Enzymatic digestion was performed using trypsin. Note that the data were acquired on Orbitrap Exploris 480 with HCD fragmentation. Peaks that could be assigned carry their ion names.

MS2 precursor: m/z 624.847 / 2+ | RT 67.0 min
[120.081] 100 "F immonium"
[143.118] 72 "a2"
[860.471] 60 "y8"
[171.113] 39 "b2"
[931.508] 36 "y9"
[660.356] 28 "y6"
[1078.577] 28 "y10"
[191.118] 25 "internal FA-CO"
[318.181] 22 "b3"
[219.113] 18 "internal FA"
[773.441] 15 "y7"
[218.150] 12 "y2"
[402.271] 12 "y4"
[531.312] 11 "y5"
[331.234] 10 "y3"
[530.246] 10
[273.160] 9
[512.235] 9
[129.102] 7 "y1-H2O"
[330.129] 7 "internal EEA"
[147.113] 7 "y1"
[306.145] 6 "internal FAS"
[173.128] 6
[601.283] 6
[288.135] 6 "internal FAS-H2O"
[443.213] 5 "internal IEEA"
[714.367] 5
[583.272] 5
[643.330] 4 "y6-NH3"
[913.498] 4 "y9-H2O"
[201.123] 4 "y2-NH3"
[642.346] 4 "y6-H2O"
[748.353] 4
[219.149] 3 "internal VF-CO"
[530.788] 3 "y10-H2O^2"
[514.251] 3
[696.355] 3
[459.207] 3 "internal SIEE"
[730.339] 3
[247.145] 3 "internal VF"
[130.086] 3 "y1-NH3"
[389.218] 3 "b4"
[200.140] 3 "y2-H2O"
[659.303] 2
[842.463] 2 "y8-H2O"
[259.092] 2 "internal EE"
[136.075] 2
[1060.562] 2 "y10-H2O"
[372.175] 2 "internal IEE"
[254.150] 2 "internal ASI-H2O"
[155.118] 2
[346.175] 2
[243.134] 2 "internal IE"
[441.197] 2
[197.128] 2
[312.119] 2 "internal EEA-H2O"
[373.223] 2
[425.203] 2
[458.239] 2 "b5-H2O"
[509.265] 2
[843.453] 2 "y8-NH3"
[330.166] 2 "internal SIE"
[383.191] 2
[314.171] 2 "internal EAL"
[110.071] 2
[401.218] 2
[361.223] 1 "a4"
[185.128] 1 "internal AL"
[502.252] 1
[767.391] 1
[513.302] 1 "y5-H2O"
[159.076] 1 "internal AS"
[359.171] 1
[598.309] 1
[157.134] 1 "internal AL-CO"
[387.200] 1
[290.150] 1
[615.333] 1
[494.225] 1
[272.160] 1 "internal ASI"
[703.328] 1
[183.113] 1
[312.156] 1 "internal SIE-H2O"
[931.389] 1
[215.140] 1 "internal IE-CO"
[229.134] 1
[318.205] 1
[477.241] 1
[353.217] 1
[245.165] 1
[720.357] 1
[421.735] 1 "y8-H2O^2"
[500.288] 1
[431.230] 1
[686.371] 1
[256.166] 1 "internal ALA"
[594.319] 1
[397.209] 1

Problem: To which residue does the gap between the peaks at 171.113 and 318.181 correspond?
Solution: Peak-to-peak difference 147.068; matches phenylalanine (F), residue mass 147.068.

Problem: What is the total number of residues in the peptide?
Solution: 12 amino acid residues.

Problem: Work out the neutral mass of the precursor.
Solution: In daltons, 1247.679, from (m/z − 1.00728) × 2.

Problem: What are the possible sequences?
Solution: AVFASIEEALAK - 99%